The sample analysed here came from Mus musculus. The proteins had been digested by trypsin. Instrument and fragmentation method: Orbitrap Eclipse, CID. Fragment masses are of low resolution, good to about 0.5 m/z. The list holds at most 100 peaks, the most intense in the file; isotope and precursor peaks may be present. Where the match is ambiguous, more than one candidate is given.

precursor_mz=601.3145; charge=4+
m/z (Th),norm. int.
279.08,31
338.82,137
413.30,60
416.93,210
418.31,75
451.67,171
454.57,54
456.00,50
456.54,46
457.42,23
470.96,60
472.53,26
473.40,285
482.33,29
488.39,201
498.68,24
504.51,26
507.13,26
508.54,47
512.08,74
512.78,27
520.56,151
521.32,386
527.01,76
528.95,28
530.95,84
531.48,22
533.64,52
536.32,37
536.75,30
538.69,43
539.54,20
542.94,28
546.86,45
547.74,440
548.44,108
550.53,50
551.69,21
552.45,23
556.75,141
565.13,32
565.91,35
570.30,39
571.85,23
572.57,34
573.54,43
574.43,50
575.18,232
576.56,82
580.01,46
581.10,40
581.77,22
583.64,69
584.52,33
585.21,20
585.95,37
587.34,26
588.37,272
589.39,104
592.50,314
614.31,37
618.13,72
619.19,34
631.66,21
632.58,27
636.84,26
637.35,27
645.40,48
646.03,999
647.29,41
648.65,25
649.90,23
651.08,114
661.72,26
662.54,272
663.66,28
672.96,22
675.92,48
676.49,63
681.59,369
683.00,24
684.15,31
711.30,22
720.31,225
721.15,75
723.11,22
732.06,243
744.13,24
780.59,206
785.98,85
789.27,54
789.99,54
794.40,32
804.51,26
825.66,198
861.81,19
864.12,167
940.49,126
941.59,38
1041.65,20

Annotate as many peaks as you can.
646.03: y8^2
547.74: b2 or b7-H2O^2
681.59: y9^2
588.37: y7^2
662.54: b3
732.06: y10^2
416.93: y4^2
780.59: y11-H2O^2
825.66: b4
451.67: y1
864.12: b12^2
338.82: y3^2
940.49: b5
785.98: b11^2
530.95: y6^2
941.59: b5 iso1
663.66: b3 iso1
1041.65: b6

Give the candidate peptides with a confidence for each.
(tmtpro)-IEDYDTADDDLRPQK(tmtpro)
Probability: 0.99

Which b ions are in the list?
b3, b4, b5, b6, b11 and b12.

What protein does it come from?
Rhodopsin kinase GRK1 (Grk1, Q9WVL4), residues 92 to 106.

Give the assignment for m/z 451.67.
The annotation at m/z 451.67 is y1, which stands for the last residue (K), charge 1+.

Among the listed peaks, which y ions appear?
y1, y3, y4, y6, y7, y8, y9 and y10.